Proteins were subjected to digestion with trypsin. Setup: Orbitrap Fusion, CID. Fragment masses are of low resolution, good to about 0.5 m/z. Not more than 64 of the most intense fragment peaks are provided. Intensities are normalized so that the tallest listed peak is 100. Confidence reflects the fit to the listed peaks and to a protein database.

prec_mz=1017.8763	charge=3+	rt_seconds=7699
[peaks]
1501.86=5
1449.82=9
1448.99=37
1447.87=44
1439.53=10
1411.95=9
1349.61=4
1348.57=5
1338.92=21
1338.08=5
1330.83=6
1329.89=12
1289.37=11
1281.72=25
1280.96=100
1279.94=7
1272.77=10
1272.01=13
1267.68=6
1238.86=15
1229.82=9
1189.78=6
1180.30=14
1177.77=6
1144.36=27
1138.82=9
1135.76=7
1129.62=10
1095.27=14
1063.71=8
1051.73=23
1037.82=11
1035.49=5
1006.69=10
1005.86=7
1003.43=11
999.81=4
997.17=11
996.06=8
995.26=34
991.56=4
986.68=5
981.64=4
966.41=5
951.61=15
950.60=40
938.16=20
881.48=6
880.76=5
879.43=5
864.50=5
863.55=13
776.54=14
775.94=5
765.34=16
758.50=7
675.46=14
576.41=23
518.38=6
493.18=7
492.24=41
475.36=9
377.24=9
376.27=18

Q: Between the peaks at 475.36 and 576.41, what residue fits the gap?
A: The gap is 101.05, which matches threonine (T), residue mass 101.05.

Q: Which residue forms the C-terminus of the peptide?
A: Lysine (K)

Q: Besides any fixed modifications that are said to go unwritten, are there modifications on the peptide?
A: Reportable modification: yes; a TMT 6/10/11-plex tag on the N-terminus and a TMT 6/10/11-plex tag on K24.

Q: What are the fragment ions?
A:
376.27 → y1
475.36 → y2
492.24 → b2
493.18 → b2 isotope
518.38 → b7^2
576.41 → y3
675.46 → y4
758.50 → y5-H2O
765.34 → b5
775.94 → b12^2
776.54 → y5
863.55 → y6
864.50 → y6 isotope
879.43 → b6
938.16 → b15^2
950.60 → y7
951.61 → y7 isotope
995.26 → b16^2
1035.49 → b7
1051.73 → b17^2
1063.71 → y8
1095.27 → b18^2
1129.62 → b19-H2O^2
1138.82 → b19^2
1144.36 → y19^2
1177.77 → y9
1180.30 → b20-H2O^2
1229.82 → b21-H2O^2
1238.86 → b21^2
1280.96 → y22^2
1289.37 → b22^2
1329.89 → b23-H2O^2 or y23-NH3^2
1338.08 → y23^2
1338.92 → b23^2
1348.57 → b10-H2O
1501.86 → y12

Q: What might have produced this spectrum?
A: [TMT6plex]-FDGSENRPFSPSPLNNISSTVTVK[TMT6plex] [99%]

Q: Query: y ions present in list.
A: y1, y2, y3, y4, y5, y6, y7, y8, y9, y12, y19, y22 and y23.

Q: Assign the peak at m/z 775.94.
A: The peak at m/z 775.94 is assigned to b12^2, which represents the first 12 residues (FDGSENRPFSPS), charge 2+.

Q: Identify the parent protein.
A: Telomere-associated protein RIF1 (RIF1, Q5UIP0), residues 1227 to 1250.

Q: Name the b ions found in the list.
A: b2, b5, b6, b7, b12, b15, b16, b17, b18, b19, b21, b22 and b23.